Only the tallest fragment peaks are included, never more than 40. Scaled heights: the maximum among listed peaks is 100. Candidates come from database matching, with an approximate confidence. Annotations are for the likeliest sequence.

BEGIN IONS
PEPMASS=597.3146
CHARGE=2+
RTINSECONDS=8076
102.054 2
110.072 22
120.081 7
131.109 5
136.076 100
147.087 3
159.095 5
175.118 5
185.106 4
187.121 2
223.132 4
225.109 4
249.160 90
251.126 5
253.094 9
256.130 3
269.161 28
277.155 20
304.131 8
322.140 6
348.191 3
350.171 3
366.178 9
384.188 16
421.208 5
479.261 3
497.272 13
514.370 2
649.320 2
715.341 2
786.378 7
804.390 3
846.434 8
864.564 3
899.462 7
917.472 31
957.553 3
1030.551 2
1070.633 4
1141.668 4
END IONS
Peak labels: {"y2 +HL": 269.161, "y3 +D": 384.188, "y4 +L": 497.272, "y7 +SYV": 846.434, "y8 +A": 917.472, "y9 +I": 1030.551, "b2 +YI": 277.155, "b3 +A": 348.191, "y3-H2O": 366.178, "y4-H2O": 479.261, "y8-H2O": 899.462, "a2": 249.160, "internal DH": 253.094, "internal ASY-H2O": 304.131, "internal ASY": 322.140, "internal SYV": 350.171, "internal ASYV": 421.208, "imm H": 110.072, "imm Y": 136.076}
Call: YIASYVLDHL 99%
PTMs: none
Formula: C57H84N12O16
Theoretical neutral mass: 1192.6128 Da
Precursor error: +1.5 ppm
Matched intensity: 83%
Bonds covered: 6 of 9
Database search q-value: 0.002
Protein match: Carboxypeptidase B (CPB1, E1BW20)
Location: 407-416
Observed mass: 1192.615 Da

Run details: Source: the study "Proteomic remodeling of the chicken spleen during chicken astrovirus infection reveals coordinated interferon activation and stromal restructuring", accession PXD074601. Origin (species): Gallus gallus. Recorded for this sample: strain: specific-pathogen-free White Leghorn; material: spleen; time: 4 days post-infection. Enzyme: trypsin. What were the spectra measured on? Q Exactive.